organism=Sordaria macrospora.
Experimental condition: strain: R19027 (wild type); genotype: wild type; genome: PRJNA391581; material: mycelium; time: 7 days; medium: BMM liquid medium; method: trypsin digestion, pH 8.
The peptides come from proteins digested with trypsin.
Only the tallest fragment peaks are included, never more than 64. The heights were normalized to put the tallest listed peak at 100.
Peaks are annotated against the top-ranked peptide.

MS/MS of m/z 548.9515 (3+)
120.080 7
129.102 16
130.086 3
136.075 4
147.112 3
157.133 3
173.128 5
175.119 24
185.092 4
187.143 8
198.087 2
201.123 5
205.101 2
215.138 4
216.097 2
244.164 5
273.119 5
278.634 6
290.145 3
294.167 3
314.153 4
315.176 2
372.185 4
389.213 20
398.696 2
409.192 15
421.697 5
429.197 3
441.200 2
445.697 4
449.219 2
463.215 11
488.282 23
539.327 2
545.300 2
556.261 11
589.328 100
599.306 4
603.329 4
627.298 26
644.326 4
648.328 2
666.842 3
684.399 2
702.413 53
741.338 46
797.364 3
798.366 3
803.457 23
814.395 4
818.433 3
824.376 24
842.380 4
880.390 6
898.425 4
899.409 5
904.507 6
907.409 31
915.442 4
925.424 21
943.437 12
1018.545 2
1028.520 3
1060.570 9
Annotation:
m/z 120.08: F immonium
m/z 173.13: internal-TV-CO
m/z 175.12: y1
m/z 187.14: internal-TI-CO
m/z 198.09: internal-NT-H2O
m/z 201.12: internal-TV
m/z 205.10: b3^2
m/z 215.14: internal-TI
m/z 216.10: internal-NT
m/z 273.12: y2-NH3
m/z 278.63: b4^2
m/z 290.15: y2
m/z 294.17: b2
m/z 314.15: b5^2
m/z 372.19: y3-NH3
m/z 389.21: y3
m/z 409.19: b3
m/z 421.70: b7^2
m/z 463.22: b8-H2O^2
m/z 488.28: y4
m/z 545.30: y10^2
m/z 556.26: b4
m/z 589.33: y5
m/z 599.31: a5
m/z 627.30: b5
m/z 684.40: y6-H2O
m/z 702.41: y6
m/z 741.34: b6
m/z 803.46: y7
m/z 814.40: a7
m/z 824.38: b7-H2O
m/z 842.38: b7
m/z 904.51: y8
m/z 915.44: a8
m/z 925.42: b8-H2O
m/z 943.44: b8
m/z 1018.55: y9
Rank 1: RHDFANTTITVVDR 0.99
Elemental formula: C70H113N23O23; Error: -3.2 ppm; Intensity explained: 79%; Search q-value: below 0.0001; Protein's organism: Sordaria macrospora